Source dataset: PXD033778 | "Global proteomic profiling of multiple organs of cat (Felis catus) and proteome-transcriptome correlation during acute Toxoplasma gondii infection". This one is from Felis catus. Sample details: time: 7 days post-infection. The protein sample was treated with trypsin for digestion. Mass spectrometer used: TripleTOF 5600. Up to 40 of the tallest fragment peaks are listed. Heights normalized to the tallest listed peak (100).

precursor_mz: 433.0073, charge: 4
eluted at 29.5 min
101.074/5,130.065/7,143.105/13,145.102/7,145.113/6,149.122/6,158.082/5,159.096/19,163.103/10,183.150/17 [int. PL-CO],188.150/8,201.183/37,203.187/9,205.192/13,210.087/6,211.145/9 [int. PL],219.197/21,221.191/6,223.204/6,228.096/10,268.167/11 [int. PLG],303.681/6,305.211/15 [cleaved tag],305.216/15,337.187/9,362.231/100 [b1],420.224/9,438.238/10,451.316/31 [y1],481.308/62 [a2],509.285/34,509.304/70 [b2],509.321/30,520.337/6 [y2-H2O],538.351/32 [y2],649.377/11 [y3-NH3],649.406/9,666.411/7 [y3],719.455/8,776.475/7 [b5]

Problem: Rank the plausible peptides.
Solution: (+304.21)-GFPLGSTVQSK(+304.21)
Certainty: 99%

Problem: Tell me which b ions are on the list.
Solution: b1, b2 and b5.

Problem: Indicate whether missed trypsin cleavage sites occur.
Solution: No.